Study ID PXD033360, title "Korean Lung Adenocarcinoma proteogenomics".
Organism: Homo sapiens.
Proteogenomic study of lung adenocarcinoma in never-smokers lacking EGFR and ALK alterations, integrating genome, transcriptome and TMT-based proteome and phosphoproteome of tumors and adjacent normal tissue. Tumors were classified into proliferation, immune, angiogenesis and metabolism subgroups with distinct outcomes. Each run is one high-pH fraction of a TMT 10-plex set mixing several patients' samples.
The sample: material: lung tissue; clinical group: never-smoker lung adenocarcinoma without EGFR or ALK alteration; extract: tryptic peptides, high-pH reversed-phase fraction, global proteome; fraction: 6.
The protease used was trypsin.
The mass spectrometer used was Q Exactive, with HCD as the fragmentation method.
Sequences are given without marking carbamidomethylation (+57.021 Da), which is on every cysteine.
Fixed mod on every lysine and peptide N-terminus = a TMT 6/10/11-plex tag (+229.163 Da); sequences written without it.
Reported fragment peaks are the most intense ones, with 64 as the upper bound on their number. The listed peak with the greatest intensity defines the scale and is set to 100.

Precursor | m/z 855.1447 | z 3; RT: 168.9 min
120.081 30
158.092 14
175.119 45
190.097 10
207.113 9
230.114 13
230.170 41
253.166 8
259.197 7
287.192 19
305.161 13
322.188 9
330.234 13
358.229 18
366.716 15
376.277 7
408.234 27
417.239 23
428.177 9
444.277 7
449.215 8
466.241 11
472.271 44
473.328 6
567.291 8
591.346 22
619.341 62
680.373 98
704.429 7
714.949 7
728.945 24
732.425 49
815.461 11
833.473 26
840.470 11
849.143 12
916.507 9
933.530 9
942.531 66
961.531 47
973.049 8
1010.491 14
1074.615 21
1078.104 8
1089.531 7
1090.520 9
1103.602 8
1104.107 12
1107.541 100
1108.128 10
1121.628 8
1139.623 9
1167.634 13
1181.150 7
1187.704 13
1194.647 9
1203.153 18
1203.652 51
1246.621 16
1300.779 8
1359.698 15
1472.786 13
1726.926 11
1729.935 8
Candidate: GANFLTQILLRPGASDLTGSFR
Conf.: almost certain, 99%
Elemental formula: C112[13C]4H188N31[15N]O33
Error: +0.1 ppm
Explained intensity: 80%
Cleavages seen: 18 of 21
Protein: Dolichol-phosphate mannosyltransferase subunit 1 (DPM1, O60762)
Location: 167-188
Organism: Homo sapiens
Measured neutral mass: 2562.412 Da
Fragment ions: 120.081 Imm-F, 158.092 y1-NH3, 175.119 y1, 230.114 int. TQ, 230.170 intact tag, 259.197 a1, 287.192 b1, 305.161 y2-NH3, 322.188 y2, 330.234 a2, 358.229 b2, 428.177 int. PGASD, 444.277 a3, 449.215 y4-NH3, 466.241 y4, 472.271 b3, 567.291 y5, 591.346 a4, 619.341 b4, 680.373 y6, 704.429 a5, 728.945 b11++, 732.425 b5, 815.461 b6-H2O, 833.473 b6, 849.143 prec-H2O+++, 916.507 y17++, 933.530 b16-H2O++, 942.531 b16++, 961.531 b7, 973.049 y18++, 1010.491 y10, 1074.615 b8, 1078.104 b19++, 1089.531 y11-H2O, 1090.520 y11-NH3, 1103.602 y20++, 1104.107 y20++ isotope, 1107.541 y11, 1121.628 b20++, 1187.704 b9, 1246.621 y12-NH3, 1300.779 b10, 1359.698 y13-NH3, 1472.786 y14-NH3